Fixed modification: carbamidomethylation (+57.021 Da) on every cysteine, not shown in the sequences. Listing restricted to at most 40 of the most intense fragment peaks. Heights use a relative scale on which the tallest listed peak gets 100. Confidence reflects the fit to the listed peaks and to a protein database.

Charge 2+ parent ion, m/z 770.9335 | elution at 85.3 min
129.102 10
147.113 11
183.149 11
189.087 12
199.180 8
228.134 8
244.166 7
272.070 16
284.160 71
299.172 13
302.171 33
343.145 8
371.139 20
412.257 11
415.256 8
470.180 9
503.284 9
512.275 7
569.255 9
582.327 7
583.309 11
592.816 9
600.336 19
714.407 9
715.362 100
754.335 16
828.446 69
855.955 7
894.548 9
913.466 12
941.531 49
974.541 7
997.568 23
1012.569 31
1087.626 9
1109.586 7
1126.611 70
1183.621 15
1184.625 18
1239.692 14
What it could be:
1. STLINAILPEQDVK, probability 50%
2. STLINAILPDQEVK, probability 40%
Precursor neutral mass: 1539.852 Da
Assignments, taking the likeliest candidate:
129.102 10 y1-H2O
147.113 11 y1
183.149 11 unknown
189.087 12 b2
199.180 8 unknown
228.134 8 internal IN
244.166 7 unknown
272.070 16 unknown
284.160 71 b3-H2O
299.172 13 internal INA
302.171 33 b3
343.145 8 unknown
371.139 20 unknown
412.257 11 internal LINA
415.256 8 b4
470.180 9 unknown
503.284 9 unknown
512.275 7 b5-NH3
569.255 9 internal PEQDV
582.327 7 b6-H2O
583.309 11 b6-NH3
592.816 9 unknown
600.336 19 b6
714.407 9 unknown
715.362 100 y6
754.335 16 unknown
828.446 69 y7
855.955 7 unknown
894.548 9 unknown
913.466 12 unknown
941.531 49 y8
974.541 7 unknown
997.568 23 unknown
1012.569 31 y9
1087.626 9 unknown
1109.586 7 y10-NH3
1126.611 70 y10
1183.621 15 unknown
1184.625 18 unknown
1239.692 14 y11

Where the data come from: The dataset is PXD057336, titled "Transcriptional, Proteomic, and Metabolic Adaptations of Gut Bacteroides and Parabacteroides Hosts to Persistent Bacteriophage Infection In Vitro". Enzymatic digestion was performed using trypsin. Data were collected with HCD fragmentation on Orbitrap Exploris 480.